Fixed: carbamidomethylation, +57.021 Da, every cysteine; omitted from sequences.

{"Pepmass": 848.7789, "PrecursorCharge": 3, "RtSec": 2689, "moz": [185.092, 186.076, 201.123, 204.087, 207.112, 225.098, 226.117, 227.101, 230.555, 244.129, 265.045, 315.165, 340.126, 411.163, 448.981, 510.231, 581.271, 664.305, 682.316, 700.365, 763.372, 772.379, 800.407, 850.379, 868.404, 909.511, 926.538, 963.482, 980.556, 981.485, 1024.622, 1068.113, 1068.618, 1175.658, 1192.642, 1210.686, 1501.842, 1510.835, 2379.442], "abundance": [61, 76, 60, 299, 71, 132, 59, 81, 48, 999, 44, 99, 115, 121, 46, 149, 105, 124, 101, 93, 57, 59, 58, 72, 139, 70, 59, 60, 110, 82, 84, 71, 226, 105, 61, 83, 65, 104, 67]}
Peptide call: HSDAVATWLKPDPSQKQNLLAPQ [90%]
Mods: none | Molecular formula: C113H178N32O35 | Monoisotopic mass: 2543.3132 Da | Error: +0.6 ppm | Share of listed intensity explained: 55% | From protein: Osteopontin (Spp1, P08721) | Precursor neutral mass: 2543.315 Da | Specificity: one end was not made by the enzyme | Residues whose order the peaks leave open: H1-S2, K10-L20, P22-Q23
Labelled peaks: 244.129 [y2]; 315.165 [y3]; 225.098 [b2]; 340.126 [b3]; 411.163 [b4]; 510.231 [b5]; 581.271 [b6]; 682.316 [b7]; 868.404 [b8]; 981.485 [b9]; 226.117 [y2-H2O]; 227.101 [y2-NH3]; 664.305 [b7-H2O]; 850.379 [b8-H2O]; 963.482 [b9-H2O]; 185.092 [int(PS)]

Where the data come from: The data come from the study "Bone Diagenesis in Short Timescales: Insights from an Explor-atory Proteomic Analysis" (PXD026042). Sample: Rattus rattus. Experimental condition: material: limb bone; extract: acid-insoluble guanidine hydrochloride extract. Proteins were subjected to digestion with trypsin. What were the spectra measured on? Q Exactive HF.